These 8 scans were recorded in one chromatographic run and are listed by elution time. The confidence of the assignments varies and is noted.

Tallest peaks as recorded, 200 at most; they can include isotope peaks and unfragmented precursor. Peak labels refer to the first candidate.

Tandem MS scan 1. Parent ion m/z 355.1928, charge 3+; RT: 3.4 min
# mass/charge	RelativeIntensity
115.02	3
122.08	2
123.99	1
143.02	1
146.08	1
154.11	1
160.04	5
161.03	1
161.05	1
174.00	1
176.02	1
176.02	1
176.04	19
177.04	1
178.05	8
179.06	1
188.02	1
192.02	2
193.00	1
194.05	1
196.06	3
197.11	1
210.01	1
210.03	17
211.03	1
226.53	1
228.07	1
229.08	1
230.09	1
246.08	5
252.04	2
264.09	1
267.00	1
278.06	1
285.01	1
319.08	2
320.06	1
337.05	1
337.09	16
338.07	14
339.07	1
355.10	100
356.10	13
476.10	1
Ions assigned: nothing assigned
Proposed peptide: unknown

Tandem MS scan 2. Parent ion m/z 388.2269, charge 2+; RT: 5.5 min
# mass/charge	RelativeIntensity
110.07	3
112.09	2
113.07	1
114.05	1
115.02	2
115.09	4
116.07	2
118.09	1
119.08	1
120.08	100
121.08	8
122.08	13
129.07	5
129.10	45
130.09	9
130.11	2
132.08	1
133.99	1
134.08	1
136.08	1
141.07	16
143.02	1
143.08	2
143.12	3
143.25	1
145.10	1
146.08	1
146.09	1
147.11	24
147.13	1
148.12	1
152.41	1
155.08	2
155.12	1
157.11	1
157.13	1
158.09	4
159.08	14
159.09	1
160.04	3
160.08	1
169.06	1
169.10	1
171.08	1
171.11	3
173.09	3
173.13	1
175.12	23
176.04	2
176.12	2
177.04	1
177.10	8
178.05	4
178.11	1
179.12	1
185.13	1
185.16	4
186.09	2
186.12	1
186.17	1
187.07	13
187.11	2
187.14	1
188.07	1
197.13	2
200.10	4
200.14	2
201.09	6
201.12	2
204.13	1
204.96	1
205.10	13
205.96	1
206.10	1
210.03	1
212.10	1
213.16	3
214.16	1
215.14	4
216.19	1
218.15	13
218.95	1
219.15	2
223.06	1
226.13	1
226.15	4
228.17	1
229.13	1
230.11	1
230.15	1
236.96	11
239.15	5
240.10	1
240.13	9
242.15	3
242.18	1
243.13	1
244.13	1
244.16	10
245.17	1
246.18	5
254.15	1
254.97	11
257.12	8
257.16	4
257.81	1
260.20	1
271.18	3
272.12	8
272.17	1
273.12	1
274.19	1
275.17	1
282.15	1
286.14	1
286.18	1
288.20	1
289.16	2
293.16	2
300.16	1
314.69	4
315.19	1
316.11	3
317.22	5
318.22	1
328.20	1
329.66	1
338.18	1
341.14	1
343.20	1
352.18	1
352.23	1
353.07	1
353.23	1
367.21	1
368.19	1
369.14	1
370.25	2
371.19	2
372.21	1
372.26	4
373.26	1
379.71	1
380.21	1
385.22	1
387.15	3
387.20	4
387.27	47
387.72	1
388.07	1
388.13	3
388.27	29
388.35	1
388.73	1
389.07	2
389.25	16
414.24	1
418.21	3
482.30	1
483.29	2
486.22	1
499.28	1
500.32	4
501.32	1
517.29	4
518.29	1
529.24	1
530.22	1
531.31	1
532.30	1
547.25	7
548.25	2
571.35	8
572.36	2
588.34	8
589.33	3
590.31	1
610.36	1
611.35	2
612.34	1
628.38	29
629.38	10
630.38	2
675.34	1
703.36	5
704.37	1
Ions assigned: 120.08 imm. F | 121.08 imm. F isotope | 129.10 y1-H2O | 130.09 y1-NH3 | 130.11 y1-H2O isotope | 147.11 y1 | 148.12 y1 isotope | 177.10 a2 | 178.11 a2 isotope | 205.10 b2 | 206.10 b2 isotope | 226.15 y2-H2O | 242.15 y4-NH3++ | 244.16 y2 | 245.17 y2 isotope | 257.12 internal GAQ | 286.18 y5++ | 314.69 y6++ | 315.19 y6++ isotope | 328.20 internal AQK | 372.26 y3 | 373.26 y3 isotope | 379.71 precursor-NH3++ | 385.22 internal GAQK | 483.29 y4-NH3 | 500.32 y4 | 571.35 y5 | 572.36 y5 isotope | 611.35 y6-NH3 | 628.38 y6 | 629.38 y6 isotope | 630.38 y6 2nd isotope
Proposed peptide: FGAQKPK
Estimated probability: 95%
Molecular formula: C36H58N10O9

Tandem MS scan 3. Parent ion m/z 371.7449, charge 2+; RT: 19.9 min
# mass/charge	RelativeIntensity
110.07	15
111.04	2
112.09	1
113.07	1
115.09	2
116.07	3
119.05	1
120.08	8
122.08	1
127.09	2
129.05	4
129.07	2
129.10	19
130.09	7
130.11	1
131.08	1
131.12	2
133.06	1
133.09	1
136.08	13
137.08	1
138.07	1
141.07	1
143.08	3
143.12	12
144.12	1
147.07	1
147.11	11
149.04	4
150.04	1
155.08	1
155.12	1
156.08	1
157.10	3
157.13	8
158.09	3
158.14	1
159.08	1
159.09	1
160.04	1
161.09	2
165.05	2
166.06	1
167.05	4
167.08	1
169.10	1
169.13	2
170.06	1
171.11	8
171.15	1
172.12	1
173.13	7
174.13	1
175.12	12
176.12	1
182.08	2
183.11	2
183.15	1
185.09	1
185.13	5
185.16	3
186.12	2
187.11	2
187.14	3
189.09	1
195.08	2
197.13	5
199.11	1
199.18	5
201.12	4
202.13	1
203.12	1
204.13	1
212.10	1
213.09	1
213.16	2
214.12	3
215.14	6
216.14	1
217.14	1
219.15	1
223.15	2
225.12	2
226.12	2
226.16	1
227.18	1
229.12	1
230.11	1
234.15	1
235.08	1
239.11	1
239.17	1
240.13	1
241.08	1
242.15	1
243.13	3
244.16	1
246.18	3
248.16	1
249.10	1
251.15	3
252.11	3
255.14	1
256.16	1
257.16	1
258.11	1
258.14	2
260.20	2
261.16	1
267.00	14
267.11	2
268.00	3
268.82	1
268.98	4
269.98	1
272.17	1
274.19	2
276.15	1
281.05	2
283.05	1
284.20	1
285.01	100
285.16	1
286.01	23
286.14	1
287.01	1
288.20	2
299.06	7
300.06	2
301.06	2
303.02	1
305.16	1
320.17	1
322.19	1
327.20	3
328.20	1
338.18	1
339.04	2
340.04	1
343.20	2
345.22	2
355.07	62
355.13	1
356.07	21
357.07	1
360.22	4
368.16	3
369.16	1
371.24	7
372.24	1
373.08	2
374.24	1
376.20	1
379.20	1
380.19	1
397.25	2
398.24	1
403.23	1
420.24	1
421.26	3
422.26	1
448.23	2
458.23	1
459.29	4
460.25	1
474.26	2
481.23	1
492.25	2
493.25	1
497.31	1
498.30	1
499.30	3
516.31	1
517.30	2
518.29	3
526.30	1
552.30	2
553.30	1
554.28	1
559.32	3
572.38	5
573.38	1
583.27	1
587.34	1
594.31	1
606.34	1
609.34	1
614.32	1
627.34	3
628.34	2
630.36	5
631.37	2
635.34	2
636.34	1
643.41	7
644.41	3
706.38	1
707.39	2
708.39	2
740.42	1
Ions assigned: 129.10 y1-H2O | 130.09 y1-NH3 | 130.11 y1-H2O isotope | 143.12 a2 | 144.12 a2 isotope | 147.11 y1 | 171.11 b2 | 172.12 b2 isotope | 246.18 y2 | 284.20 b3 | 343.20 y3-NH3 | 360.22 y3 | 459.29 y4 | 497.31 b5 | 572.38 y5 | 573.38 y5 isotope | 643.41 y6 | 644.41 y6 isotope
Proposed peptide: VALVNVK
Estimated probability: 90%
Molecular formula: C34H63N9O9

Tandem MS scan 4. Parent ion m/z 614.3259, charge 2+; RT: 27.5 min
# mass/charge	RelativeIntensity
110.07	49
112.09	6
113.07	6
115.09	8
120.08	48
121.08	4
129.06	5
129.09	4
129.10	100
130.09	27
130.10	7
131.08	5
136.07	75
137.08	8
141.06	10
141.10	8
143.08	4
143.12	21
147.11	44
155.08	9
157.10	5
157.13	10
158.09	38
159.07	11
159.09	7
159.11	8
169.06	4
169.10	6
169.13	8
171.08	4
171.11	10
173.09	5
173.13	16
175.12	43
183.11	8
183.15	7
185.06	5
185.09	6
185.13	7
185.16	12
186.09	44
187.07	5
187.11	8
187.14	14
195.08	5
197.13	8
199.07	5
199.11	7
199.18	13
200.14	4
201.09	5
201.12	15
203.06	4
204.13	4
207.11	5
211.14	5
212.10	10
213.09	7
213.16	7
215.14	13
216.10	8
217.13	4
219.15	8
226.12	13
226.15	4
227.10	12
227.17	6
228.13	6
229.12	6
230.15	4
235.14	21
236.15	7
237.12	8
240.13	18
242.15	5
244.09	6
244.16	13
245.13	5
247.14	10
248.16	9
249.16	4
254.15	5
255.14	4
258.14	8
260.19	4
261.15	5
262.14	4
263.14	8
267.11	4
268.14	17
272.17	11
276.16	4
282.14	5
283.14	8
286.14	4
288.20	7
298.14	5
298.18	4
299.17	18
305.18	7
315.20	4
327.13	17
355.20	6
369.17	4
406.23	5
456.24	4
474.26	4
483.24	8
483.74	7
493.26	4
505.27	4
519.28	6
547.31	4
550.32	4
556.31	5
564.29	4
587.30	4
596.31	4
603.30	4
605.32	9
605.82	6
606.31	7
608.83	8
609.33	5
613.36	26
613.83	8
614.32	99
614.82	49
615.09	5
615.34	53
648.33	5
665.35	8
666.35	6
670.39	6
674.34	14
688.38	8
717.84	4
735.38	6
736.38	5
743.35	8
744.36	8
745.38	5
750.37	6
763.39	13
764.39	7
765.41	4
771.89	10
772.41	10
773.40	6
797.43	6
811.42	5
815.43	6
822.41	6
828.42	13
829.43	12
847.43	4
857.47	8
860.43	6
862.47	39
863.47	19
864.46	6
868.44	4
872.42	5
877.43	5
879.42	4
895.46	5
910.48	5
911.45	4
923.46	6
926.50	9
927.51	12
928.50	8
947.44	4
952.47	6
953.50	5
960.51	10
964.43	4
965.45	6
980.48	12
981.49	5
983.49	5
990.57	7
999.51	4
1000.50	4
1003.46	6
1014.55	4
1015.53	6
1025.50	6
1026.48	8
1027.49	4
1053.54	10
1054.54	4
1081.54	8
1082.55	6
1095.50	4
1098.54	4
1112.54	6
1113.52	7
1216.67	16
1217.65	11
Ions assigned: nothing assigned
Proposed peptide: none found

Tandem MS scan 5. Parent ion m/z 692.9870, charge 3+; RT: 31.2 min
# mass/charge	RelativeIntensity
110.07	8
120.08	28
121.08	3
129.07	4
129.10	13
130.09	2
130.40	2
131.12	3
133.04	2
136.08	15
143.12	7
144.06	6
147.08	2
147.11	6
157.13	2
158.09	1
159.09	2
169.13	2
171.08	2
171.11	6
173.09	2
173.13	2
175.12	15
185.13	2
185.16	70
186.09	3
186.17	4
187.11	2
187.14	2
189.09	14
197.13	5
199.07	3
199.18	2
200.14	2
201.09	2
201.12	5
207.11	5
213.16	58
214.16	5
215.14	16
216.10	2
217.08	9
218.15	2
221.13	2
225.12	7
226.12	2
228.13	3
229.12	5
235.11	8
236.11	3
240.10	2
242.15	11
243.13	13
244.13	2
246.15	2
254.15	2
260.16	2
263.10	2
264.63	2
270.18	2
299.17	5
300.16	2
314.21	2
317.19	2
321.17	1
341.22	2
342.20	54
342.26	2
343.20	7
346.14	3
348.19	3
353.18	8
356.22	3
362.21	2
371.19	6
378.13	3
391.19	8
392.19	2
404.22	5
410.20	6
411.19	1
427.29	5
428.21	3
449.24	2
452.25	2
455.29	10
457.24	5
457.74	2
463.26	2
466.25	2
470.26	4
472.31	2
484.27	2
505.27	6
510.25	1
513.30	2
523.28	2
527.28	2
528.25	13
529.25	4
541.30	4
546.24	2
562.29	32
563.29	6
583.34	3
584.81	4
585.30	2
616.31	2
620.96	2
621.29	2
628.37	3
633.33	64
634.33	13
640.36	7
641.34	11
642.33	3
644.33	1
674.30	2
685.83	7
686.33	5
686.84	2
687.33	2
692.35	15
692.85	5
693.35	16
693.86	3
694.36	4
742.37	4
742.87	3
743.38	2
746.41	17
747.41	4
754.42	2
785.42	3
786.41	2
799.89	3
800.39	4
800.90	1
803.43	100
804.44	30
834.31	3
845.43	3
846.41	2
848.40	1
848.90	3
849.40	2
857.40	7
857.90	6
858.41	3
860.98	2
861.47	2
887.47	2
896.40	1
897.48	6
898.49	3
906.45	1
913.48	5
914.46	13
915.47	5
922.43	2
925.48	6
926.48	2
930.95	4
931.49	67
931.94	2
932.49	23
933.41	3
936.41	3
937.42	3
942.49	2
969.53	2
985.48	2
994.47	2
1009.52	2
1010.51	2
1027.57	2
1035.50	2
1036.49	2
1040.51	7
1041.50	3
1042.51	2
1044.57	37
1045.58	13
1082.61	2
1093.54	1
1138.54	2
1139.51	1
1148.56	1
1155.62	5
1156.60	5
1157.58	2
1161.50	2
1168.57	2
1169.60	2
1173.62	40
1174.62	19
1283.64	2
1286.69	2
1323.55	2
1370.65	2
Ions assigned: nothing assigned
Proposed peptide: no reliable match
Several fragments fit a peptide of similar m/z: VIELQGIAGTSAAR, 2+, precursor 693.39. Ions: 175.12 y1 | 213.16 b2 | 317.19 y3 | 342.20 b3 | 404.22 y4 | 455.29 b4 | 505.27 y5 | 562.29 y6 | 633.33 y7 | 640.36 b6 | 746.41 y8 | 803.43 y9 | 1044.57 y11 | 1173.62 y12

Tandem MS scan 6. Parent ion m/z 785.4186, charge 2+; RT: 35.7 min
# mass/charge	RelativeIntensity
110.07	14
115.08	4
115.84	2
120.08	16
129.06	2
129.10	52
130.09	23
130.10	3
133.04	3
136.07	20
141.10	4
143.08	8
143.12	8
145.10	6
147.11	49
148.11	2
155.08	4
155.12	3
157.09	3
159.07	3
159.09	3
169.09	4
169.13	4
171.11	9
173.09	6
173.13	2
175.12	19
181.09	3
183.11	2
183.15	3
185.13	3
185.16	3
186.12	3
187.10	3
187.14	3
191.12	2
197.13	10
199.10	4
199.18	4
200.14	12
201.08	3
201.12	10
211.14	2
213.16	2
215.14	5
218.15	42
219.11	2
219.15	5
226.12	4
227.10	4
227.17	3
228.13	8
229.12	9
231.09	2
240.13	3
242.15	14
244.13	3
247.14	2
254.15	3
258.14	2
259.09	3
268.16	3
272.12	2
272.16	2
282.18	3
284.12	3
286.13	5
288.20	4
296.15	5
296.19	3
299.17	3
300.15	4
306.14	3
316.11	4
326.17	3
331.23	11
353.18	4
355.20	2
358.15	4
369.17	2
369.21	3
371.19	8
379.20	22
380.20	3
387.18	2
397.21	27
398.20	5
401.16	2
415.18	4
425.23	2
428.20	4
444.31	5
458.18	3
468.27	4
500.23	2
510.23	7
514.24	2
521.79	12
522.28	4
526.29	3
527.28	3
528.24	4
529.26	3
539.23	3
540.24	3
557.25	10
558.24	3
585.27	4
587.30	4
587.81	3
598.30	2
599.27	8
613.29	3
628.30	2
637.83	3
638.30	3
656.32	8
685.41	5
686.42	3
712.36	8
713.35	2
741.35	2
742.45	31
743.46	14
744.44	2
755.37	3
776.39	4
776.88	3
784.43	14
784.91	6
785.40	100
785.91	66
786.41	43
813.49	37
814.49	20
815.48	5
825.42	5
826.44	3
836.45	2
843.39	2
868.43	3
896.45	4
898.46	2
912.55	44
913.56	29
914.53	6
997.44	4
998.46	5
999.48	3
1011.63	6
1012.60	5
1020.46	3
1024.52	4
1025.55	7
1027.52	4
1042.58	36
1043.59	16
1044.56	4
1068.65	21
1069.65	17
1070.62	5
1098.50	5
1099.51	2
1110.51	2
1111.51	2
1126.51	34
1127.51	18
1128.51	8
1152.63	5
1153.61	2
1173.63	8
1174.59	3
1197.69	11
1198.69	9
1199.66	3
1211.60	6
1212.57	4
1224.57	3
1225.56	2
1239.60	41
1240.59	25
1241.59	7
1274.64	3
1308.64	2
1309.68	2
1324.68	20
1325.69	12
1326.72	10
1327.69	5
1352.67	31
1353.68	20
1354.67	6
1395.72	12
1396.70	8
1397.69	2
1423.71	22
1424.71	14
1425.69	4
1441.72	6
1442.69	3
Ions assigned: 129.10 y1-H2O | 130.09 y1-NH3 | 130.10 y1-H2O isotope | 147.11 y1 | 148.11 y1 isotope | 197.13 a2 | 200.14 y2-H2O | 201.12 y2-NH3 | 218.15 y2 | 268.16 a3 | 296.15 b3 | 331.23 y3 | 369.21 a4 | 379.20 b4-H2O | 380.20 b4-H2O isotope | 397.21 b4 | 510.23 b5-H2O | 521.79 y9++ | 528.24 b5 | 599.27 internal PSREE | 637.83 y11++ | 712.36 b13++ | 868.43 b8 | 1025.55 y9-NH3 | 1042.58 y9 | 1043.59 y9 isotope | 1126.51 b10 | 1127.51 b10 isotope | 1128.51 b10 2nd isotope | 1173.63 y10 | 1211.60 a11 | 1239.60 b11 | 1240.59 b11 isotope | 1241.59 b11 2nd isotope | 1324.68 a12 | 1325.69 a12 isotope | 1327.69 y12-H2O | 1352.67 b12 | 1353.68 b12 isotope | 1354.67 b12 2nd isotope | 1395.72 a13 | 1423.71 b13 | 1424.71 b13 isotope
Proposed peptide: [Gln->pyro-Glu]-QLATMPSREELLAK
Estimated probability: 90%
Molecular formula: C68H116N18O22S

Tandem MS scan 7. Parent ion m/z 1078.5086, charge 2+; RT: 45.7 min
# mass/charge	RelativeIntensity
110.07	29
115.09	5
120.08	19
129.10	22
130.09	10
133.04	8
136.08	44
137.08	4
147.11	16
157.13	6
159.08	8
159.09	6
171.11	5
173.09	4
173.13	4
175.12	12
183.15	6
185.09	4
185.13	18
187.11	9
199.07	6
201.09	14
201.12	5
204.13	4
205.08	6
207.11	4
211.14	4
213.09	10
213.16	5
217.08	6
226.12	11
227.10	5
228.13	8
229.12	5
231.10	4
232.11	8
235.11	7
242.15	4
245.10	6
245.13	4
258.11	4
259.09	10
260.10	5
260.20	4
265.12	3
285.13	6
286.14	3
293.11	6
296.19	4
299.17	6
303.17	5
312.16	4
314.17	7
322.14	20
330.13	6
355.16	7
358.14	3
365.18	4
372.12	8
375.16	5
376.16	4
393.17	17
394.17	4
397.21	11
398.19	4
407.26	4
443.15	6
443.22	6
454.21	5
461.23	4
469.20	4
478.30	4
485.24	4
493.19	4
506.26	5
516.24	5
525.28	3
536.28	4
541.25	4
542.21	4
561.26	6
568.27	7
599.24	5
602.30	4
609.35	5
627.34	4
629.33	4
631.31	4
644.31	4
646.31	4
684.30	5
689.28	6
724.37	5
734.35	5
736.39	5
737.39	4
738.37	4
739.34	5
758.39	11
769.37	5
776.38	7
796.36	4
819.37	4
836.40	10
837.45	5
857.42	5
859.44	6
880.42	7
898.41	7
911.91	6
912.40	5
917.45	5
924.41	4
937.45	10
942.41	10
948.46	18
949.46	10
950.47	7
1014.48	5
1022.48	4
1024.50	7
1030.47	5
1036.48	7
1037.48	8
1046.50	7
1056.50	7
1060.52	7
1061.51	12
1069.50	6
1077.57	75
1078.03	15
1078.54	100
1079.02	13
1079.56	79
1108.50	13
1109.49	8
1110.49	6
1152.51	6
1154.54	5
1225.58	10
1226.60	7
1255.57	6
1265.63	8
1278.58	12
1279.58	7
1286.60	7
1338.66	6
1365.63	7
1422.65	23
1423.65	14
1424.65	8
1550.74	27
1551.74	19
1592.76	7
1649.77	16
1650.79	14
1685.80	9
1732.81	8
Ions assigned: 129.10 y1-H2O | 130.09 y1-NH3 | 136.08 imm. Y | 137.08 imm. Y isotope | 147.11 y1 | 157.13 a2 | 185.13 b2 | 314.17 b3 | 330.13 internal AEE | 397.21 y3 | 443.22 b4 | 561.26 y10-NH3++ | 609.35 y5 | 724.37 y6 | 837.45 y7 | 857.42 y15++ | 1069.50 precursor-H2O++ | 1225.58 y11 | 1338.66 y12 | 1550.74 y14 | 1551.74 y14 isotope
Proposed peptide: IAEEYPDLSDADLDLVSYK
Estimated probability: 75%
Likely also present: IFTGAPM[Oxidation]PEGADTVVPQENVEVTPEGVC[Carbamidomethyl]FK, 3+, precursor 1078.85. Ions: 734.35 b7 | 739.34 y6 | 836.40 y7 | 1732.81 y15

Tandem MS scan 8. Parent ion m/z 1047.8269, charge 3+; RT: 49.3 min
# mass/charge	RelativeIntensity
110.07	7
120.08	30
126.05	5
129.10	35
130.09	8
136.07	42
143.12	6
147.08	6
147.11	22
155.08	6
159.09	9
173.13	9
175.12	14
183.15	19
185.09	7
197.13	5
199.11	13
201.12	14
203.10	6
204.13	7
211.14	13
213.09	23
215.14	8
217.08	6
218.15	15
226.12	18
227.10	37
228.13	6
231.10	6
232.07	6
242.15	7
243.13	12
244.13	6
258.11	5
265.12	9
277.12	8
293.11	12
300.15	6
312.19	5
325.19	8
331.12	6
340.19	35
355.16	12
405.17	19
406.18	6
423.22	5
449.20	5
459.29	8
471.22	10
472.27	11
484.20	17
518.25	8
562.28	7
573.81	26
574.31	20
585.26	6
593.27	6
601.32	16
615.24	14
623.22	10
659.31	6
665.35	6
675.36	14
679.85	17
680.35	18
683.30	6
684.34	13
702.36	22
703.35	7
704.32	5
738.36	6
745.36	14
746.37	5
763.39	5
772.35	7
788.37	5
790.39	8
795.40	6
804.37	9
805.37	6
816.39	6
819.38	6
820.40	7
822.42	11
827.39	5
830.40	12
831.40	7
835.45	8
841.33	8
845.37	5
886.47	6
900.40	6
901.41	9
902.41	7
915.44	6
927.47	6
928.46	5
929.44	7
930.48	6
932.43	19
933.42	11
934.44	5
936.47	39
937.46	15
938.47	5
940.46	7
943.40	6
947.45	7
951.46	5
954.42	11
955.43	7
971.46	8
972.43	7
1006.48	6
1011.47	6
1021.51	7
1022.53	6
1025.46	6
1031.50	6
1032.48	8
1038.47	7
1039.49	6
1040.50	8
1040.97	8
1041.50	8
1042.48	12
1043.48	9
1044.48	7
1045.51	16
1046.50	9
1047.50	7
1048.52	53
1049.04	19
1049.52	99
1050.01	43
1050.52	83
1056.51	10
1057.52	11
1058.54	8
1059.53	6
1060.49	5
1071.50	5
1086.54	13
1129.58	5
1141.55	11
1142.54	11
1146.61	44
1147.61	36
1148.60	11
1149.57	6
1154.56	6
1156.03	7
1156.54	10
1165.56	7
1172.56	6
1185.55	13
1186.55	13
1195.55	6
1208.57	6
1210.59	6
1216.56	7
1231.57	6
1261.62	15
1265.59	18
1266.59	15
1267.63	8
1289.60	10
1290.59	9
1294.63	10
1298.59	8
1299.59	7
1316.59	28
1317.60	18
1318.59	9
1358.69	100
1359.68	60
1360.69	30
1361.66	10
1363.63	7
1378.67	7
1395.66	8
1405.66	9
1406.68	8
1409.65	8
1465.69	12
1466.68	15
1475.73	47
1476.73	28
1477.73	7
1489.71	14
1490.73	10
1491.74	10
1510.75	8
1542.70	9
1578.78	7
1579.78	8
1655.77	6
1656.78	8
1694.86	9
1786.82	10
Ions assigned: nothing assigned
Proposed peptide: not identified

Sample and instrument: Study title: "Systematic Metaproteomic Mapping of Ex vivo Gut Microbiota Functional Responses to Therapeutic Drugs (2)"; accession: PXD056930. Ex vivo fecal microbiota cultured with drugs; proteins trypsin-digested; label-free nanoLC-MS/MS on C18 tip column, 1 h gradient, Orbitrap Exploris 480, DDA top-15 HCD. Conditions of this sample: organism: human gut metagenome; material: feces (ex vivo cultured gut microbiota). Digestion was done with trypsin. The mass spectrometer used was Orbitrap Exploris 480, with HCD as the fragmentation method.